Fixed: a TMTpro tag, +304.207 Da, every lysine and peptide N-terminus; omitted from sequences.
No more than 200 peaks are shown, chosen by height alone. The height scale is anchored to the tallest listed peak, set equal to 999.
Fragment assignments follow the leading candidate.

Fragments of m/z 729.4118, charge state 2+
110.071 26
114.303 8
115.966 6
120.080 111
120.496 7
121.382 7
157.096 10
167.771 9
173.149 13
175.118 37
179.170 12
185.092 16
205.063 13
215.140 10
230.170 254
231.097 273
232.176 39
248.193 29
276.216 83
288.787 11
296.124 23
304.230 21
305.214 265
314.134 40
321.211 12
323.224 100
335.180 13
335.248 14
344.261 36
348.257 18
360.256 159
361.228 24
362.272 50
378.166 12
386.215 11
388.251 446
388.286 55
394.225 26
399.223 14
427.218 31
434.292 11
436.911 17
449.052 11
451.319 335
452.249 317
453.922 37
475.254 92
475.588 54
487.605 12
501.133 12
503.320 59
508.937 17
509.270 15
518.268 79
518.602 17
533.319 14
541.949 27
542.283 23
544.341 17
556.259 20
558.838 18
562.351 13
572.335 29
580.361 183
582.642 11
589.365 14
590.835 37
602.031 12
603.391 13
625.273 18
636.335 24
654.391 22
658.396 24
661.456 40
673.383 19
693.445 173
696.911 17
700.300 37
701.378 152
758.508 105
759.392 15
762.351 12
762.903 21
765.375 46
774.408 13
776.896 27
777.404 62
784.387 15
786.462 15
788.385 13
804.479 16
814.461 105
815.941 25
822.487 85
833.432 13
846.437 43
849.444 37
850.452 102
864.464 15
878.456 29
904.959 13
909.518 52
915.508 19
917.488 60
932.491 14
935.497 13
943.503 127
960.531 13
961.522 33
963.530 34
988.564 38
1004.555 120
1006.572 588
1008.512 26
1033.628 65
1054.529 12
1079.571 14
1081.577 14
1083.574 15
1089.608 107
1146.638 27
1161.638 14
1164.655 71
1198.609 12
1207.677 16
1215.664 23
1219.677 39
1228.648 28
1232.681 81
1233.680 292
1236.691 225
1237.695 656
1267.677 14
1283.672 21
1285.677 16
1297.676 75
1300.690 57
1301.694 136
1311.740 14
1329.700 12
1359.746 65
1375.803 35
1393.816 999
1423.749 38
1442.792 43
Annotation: y1 (451.32); y2 (580.36); y3 (693.45); y4 (822.49); y5 (909.52); y6 (1006.57); b1 (452.25); b3 (636.34); b4 (765.38); b5 (878.46); y1-NH3 (434.29); y2-H2O (562.35); y4-H2O (804.48); y6-H2O (988.56); b3-CH4SO (572.34); b4-CH4SO (701.38); b5-CH4SO (814.46); b6-CH4SO (943.50); internal-PSE-H2O (296.12); internal-PSE (314.13); internal-PSEL (427.22); internal-PSELE (556.26); intact tag (305.21)
Candidate peptides:
1) M[Oxidation]PSELEK (99%)
Formula: C51[13C]14H110N10[15N]4O20S; Theoretical neutral mass: 1456.8093 Da; Error: -0.1 ppm; Intensity explained: 28%; Taxon: Mus musculus; Precursor neutral mass: 1456.809 Da; Order not shown by the fragments: none

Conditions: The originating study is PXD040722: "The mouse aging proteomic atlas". Source species: Mus musculus. The sample: strain: C57BL/6J; genotype: wild type; mixed in run: ages 6, 15, 24 and 30 months. The proteins had been digested by trypsin. Instrument for these spectra: Orbitrap Fusion Lumos.